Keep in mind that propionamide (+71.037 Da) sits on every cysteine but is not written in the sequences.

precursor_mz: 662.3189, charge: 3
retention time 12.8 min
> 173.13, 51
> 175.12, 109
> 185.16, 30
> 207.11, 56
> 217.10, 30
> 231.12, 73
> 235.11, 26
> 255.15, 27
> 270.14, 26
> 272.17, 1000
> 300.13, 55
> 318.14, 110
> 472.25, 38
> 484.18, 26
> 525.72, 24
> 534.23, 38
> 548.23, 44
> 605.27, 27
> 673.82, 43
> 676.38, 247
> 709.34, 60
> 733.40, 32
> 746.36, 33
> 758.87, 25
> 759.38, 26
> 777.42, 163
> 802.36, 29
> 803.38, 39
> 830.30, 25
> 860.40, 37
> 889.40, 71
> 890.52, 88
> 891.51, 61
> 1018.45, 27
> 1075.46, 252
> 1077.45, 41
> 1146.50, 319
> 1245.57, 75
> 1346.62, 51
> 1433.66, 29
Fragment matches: 175.12 -> y1, 270.14 -> internal TPA, 548.23 -> b9^2, 676.38 -> y6, 777.42 -> y7, 803.38 -> y14^2, 860.40 -> y15^2
Interpretation: KHNN(deam)CMASHLTPAVYAR [low]; else KHN(deam)NCMASHLTPAVYAR [very low]

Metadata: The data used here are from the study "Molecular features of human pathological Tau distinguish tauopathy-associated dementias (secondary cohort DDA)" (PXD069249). The sample analysed here came from Homo sapiens. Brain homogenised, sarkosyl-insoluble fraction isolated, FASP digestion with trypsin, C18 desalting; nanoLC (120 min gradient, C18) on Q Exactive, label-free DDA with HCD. Experimental condition: material: brain tissue, Brodmann area 39; extract: sarkosyl-insoluble fraction; clinical group: progressive supranuclear palsy. Proteolytic enzyme: trypsin. Tandem mass spectra were obtained on Q Exactive HF by means of HCD fragmentation.